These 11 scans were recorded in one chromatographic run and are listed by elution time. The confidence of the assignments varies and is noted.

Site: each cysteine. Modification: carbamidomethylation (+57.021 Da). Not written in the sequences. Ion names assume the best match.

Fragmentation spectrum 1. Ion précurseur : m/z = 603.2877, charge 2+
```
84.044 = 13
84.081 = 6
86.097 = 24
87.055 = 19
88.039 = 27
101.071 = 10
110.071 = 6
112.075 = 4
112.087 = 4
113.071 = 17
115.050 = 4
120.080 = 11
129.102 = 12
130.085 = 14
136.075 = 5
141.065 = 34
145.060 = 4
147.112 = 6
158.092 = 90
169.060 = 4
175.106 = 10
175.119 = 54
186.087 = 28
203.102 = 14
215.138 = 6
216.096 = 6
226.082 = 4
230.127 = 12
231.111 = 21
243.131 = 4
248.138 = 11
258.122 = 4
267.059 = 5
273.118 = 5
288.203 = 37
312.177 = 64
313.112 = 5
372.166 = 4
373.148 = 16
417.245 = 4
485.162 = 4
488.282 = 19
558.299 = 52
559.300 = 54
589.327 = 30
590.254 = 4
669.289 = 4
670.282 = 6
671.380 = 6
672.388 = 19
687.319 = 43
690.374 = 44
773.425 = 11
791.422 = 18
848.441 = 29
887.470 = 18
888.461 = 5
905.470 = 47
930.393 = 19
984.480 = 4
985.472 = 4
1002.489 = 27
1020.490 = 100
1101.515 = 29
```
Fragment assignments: {"175.12": "y1", "288.20": "y2", "417.25": "y3", "488.28": "y4", "589.33": "y5", "690.37": "y6", "791.42": "y7", "848.44": "y8", "905.47": "y9", "1020.49": "y10", "186.09": "b2", "773.43": "y7-18", "1002.49": "y10-18", "169.06": "b2-17", "87.06": "a1", "158.09": "a2", "273.12": "a3", "115.05": "internal GG", "175.11": "internal TT-28", "203.10": "internal TT", "215.14": "internal EL-28", "216.10": "internal GGT", "243.13": "internal EL", "84.04": "E-18 immonium", "86.10": "L/I immonium", "112.09": "R-17 immonium"}
Proposed peptide: NAN[Deamidated]GGTTTAELR
Probability: 99%
PTMs: deamidation on N3; Chemical formula: C47H80N16O21; Residues the ladder does not order: N1-A2

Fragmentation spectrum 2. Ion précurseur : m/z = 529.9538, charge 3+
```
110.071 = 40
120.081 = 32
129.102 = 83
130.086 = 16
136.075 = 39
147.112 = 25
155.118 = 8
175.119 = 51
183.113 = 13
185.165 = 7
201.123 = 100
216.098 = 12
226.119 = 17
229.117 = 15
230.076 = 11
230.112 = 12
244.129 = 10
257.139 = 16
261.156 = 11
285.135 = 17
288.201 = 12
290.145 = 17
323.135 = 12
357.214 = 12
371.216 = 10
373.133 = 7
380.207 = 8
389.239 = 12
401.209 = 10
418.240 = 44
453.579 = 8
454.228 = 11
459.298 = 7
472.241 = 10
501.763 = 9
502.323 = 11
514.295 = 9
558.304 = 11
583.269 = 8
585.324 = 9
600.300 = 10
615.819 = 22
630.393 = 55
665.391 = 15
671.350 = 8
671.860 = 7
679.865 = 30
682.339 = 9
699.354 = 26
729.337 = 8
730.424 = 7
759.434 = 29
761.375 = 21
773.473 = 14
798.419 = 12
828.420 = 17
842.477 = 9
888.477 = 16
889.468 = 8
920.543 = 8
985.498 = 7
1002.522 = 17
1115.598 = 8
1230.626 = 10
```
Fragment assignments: {"175.12": "y1", "290.15": "y2", "418.24": "y3", "630.39": "y5", "759.43": "y6", "888.48": "y7", "1002.52": "y8", "501.76": "y8^2", "1115.60": "y9", "558.30": "y9^2", "1230.63": "y10", "615.82": "y10^2", "679.87": "y11^2", "453.58": "y11^3", "229.12": "b2", "357.21": "b3", "472.24": "b4", "585.32": "b5", "401.21": "y3-17", "514.30": "y4-17", "371.22": "y6-18^2", "985.50": "y8-17", "671.35": "y11-17^2", "454.23": "b4-18", "682.34": "b6-17", "201.12": "a2", "244.13": "internal KD", "373.13": "internal NEE"}
Proposed peptide: DIKDLNEEVLKDR with an M+1 precursor
Probability: 99%
PTMs: none; Chemical formula: C67H115N19O25; Protein's organism: Mytilus edulis; Residues the ladder does not order: D1-I2, V9-L10

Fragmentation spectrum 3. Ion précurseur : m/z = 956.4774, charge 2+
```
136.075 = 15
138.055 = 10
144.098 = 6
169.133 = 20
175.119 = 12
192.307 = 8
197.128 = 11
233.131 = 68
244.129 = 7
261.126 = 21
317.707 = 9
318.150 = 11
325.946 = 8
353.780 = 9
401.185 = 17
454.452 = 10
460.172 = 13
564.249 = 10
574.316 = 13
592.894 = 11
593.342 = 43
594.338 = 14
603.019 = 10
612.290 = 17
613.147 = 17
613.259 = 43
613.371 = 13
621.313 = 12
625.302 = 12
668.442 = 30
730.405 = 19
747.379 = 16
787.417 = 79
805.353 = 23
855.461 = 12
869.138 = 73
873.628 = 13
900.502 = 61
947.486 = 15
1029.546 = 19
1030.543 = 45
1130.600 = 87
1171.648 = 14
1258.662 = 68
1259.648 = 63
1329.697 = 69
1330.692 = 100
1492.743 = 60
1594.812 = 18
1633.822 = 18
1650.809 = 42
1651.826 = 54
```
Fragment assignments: {"175.12": "y1", "593.34": "y5", "730.41": "y6", "787.42": "y7", "900.50": "y8", "1029.55": "y9", "1130.60": "y10", "1258.66": "y11", "1329.70": "y12", "1492.74": "y13", "1650.81": "y15", "261.13": "b2", "318.15": "b3", "621.31": "y11-17^2", "1633.82": "y15-17", "197.13": "b2-64", "401.19": "b4-18", "564.25": "b5-18", "233.13": "a2", "136.08": "Y immonium", "1030.54": "y9 isotope", "1330.69": "y12 isotope", "1651.83": "y15 isotope"}
Proposed peptide: M[Oxidation]IGTYAQTELGHGTFIR with an M+1 precursor
Probability: 99%
PTMs: oxidation on M1; Chemical formula: C84H131N23O26S; Residues the ladder does not order: M1-I2, G13-I16

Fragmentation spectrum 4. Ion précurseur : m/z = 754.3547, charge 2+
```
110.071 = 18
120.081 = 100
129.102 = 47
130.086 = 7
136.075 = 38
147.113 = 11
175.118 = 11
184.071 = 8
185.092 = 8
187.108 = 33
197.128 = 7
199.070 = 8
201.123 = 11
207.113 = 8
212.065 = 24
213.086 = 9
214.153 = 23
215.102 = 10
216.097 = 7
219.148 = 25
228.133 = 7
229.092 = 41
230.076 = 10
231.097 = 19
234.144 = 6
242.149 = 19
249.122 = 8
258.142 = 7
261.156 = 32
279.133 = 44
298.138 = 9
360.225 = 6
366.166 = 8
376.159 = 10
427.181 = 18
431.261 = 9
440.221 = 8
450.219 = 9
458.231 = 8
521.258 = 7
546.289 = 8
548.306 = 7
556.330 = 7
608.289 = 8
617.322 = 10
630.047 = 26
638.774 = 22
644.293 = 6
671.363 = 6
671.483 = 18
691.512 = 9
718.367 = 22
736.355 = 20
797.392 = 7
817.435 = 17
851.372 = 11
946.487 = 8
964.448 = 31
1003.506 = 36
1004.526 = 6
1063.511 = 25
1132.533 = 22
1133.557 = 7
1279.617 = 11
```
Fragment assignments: no assignments
Proposed peptide: no confident match

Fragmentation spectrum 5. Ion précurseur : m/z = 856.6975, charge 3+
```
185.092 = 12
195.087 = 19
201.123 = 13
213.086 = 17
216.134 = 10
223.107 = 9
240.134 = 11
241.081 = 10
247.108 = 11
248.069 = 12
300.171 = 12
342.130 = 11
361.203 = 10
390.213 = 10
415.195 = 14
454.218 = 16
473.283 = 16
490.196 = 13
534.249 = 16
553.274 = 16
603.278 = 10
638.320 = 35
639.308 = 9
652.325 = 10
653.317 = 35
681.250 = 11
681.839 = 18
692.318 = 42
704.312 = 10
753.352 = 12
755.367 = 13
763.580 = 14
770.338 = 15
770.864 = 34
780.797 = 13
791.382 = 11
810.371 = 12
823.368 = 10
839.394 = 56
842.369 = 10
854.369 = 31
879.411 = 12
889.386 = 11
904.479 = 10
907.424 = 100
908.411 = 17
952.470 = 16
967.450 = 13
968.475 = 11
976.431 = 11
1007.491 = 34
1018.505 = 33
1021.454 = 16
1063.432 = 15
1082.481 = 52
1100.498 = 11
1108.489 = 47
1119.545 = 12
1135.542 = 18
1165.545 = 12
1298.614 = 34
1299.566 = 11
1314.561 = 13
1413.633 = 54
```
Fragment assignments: {"390.21": "y3", "553.27": "y4", "854.37": "y7", "967.45": "y8", "1082.48": "y9", "1063.43": "b9-18", "223.11": "a2"}
Proposed peptide: YSKEDDLDDM[Oxidation]EKDLGDEYGWK with an M+1 precursor
Probability: 85%
Competing matches: something else (15%)
PTMs: oxidation on M10; Chemical formula: C110H159N25O44S; Protein's organism: Mytilus edulis; Residues the ladder does not order: Y1-K12, G15-E17, G19-K21

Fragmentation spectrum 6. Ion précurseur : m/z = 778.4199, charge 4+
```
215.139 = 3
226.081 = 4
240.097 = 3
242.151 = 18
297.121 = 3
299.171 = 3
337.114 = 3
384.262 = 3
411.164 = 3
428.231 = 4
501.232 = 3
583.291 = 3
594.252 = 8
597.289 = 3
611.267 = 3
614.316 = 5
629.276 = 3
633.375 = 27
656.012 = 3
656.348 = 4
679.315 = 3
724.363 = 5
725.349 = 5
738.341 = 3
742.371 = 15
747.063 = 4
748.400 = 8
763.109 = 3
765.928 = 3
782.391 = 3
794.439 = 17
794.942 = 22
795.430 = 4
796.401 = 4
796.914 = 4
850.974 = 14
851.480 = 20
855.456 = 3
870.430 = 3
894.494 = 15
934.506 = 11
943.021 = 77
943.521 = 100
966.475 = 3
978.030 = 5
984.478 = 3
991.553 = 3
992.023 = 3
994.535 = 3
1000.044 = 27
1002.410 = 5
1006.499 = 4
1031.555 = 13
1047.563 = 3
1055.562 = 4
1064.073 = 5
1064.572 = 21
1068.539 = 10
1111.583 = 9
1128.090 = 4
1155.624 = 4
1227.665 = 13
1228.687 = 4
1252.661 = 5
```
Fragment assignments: {"633.38": "y5", "748.40": "y6", "934.51": "y8", "1031.56": "y9", "1227.67": "y11", "765.93": "y13^2", "794.44": "y14^2", "850.97": "y15^2", "894.49": "y16^2", "943.02": "y17^2", "1000.04": "y18^2", "1064.07": "y19^2", "1128.09": "y20^2", "242.15": "b2", "299.17": "b3", "742.37": "b7", "855.46": "b8", "1111.58": "b10", "384.26": "y3-17", "1055.56": "y19-17^2", "724.36": "b7-18", "725.35": "b7-17", "966.48": "b9-17", "215.14": "internal TL", "794.94": "y14^2 isotope", "851.48": "y15^2 isotope", "943.52": "y17^2 isotope", "1064.57": "y19^2 isotope"}
Proposed peptide: LQGQDSLLQQNPSLGFRPVPSVDMTLIR with an M+1 precursor
Probability: 99%
PTMs: none; Chemical formula: C136H225N39O42S; Protein's organism: Mytilus edulis; Residues the ladder does not order: L1-Q2, Q4-L7, F16-R17, P18-V19, S21-V22, M24-R28

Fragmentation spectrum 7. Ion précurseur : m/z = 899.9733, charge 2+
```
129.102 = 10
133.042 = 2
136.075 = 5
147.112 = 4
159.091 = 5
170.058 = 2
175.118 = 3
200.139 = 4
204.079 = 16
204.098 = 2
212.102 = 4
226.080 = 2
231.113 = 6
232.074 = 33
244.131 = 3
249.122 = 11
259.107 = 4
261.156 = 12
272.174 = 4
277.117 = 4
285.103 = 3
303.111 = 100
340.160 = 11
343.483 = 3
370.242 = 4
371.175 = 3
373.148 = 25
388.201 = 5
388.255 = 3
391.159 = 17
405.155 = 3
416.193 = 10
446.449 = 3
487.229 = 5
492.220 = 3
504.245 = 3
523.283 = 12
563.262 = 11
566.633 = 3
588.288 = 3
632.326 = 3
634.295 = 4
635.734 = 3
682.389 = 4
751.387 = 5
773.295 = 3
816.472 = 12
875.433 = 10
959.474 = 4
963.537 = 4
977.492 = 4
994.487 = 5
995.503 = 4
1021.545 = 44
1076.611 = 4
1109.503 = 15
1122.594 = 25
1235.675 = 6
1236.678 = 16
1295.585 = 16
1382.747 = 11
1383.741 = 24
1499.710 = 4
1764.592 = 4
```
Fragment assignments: {"147.11": "y1", "388.26": "y3", "682.39": "y5", "1021.55": "y8", "1122.59": "y9", "1235.68": "y10", "1382.75": "y11", "232.07": "b2", "303.11": "b3", "416.19": "b4", "563.26": "b5", "129.10": "y1-18", "370.24": "y3-18", "285.10": "b3-18", "133.04": "a1", "204.08": "a2", "388.20": "a4", "212.10": "internal PN", "340.16": "internal PNQ", "487.23": "internal PNQF", "634.30": "internal PNQFF", "1236.68": "y10 isotope", "1383.74": "y11 isotope"}
Proposed peptide: CAAIFITPNQFFQLK with an M+1 precursor
Probability: 99%
PTMs: only the fixed ones; Chemical formula: C85H128N20O21S; Residues the ladder does not order: C1-A2, P8-Q10, Q13-L14

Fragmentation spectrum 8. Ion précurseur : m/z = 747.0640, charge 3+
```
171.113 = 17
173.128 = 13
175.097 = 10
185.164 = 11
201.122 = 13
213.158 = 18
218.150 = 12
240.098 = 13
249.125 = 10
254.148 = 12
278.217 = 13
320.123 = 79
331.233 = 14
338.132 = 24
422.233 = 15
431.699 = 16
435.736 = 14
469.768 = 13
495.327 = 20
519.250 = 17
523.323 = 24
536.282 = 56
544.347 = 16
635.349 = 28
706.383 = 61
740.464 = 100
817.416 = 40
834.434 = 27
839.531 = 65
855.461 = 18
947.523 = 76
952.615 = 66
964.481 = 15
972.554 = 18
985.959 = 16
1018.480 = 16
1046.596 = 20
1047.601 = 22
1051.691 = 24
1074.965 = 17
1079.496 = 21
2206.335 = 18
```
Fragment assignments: {"422.23": "y3", "536.28": "y4", "635.35": "y5", "706.38": "y6", "834.43": "y7", "947.52": "y8", "1046.60": "y9", "338.13": "b3", "1079.50": "b10", "519.25": "y4-17", "817.42": "y7-17", "320.12": "b3-18", "171.11": "internal AV", "173.13": "internal LS-28", "185.16": "internal VL-28", "201.12": "internal LS", "213.16": "internal VL", "1047.60": "y9 isotope"}
Proposed peptide: SSYVLSDQQAIVLQAVNQFK with an M+1 precursor
Probability: 90%
PTMs: none; Chemical formula: C100H160N26O32; Protein's organism: Mytilus edulis; Residues the ladder does not order: S1-Y3, V4-A10, Q18-K20

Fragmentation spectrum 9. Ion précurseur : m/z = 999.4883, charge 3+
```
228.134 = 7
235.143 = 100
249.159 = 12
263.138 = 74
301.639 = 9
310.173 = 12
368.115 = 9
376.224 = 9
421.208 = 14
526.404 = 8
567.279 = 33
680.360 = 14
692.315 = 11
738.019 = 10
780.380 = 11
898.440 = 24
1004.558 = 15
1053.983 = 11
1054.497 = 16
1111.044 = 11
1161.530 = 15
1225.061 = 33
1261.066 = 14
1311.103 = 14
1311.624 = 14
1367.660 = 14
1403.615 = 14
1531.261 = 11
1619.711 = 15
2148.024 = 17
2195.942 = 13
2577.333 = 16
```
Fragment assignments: {"310.17": "y2", "567.28": "y4", "680.36": "y5", "898.44": "y7", "1619.71": "y13", "1053.98": "y17^2", "1225.06": "y20^2", "1311.10": "y22^2", "1367.66": "y23^2", "263.14": "b2", "376.22": "b3", "421.21": "y3-17", "235.14": "a2", "228.13": "internal NL"}
Proposed peptide: VYLTAN[Deamidated]NLM[Oxidation]LNITDKDFDSMLEQYK
Probability: 35%
Competing matches: VYLTANN[Deamidated]LM[Oxidation]LNITDKDFDSMLEQYK (30%); VYLTANNLM[Oxidation]LN[Deamidated]ITDKDFDSMLEQYK (15%); something else (20%)
Too few site-determining ions to place the modification firmly.
Protein's organism: Mytilus edulis

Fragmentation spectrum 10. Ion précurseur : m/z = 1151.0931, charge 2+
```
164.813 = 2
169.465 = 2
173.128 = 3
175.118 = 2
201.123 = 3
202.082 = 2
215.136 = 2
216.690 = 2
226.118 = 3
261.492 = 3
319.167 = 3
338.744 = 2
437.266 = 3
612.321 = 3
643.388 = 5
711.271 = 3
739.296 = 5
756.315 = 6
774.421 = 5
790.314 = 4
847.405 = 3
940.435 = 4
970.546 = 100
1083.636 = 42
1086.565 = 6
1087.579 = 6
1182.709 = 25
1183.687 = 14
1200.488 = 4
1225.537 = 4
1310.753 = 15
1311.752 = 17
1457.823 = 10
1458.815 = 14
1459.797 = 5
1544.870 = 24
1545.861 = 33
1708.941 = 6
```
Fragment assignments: {"175.12": "y1", "643.39": "y6", "774.42": "y7", "970.55": "y9", "1083.64": "y10", "1182.71": "y11", "1310.75": "y12", "1457.82": "y13", "1544.87": "y14", "201.12": "b2", "756.32": "b6", "739.30": "b6-17", "173.13": "a2", "1311.75": "y12 isotope", "1458.82": "y13 isotope", "1545.86": "y14 isotope"}
Proposed peptide: SLYDNYSFQVIPVMGQVLAR with an M+1 precursor
Probability: 99%
PTMs: none; Chemical formula: C105H162N26O30S; Residues the ladder does not order: S1-L2, Y3-Y6, P12-V13, G15-A19

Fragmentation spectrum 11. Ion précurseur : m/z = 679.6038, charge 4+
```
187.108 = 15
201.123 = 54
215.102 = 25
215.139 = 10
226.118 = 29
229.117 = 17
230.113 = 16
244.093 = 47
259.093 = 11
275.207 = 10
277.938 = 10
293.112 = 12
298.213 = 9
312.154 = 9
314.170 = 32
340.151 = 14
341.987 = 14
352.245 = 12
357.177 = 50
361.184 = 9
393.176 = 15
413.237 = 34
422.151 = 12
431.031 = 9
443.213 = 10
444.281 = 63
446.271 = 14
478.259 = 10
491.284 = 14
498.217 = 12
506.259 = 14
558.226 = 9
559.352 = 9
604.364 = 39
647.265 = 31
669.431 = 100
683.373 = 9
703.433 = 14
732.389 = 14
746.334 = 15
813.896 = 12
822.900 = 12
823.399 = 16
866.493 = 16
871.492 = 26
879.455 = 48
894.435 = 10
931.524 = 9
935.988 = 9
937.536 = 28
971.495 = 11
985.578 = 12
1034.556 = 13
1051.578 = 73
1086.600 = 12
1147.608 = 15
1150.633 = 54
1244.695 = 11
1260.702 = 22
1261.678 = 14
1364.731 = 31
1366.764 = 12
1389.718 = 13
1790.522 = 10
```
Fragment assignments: {"275.21": "y2", "491.28": "y4", "604.36": "y5", "703.43": "y6", "866.49": "y7", "937.54": "y8", "1051.58": "y9", "1150.63": "y10", "1364.73": "y12", "230.11": "b3", "393.18": "b4", "506.26": "b5", "894.44": "b9", "187.11": "y3-17^2", "1034.56": "y9-17", "226.12": "internal PGA", "314.17": "internal VVD", "413.24": "internal VVDV", "422.15": "internal YEE", "443.21": "internal EVVD", "647.27": "internal PGAYEE"}
Proposed peptide: TGAYLPGAYEEVVDVVNAYVLTDKK with an M+1 precursor
Probability: 99%
PTMs: none; Chemical formula: C124H192N28O40; Residues the ladder does not order: T1-A3, P6-Y9, E10-V13, D14-V15, T22-D23

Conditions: Species: Mytilus edulis. The protein sample was treated with trypsin for digestion. Mass spectrometer: Q Exactive.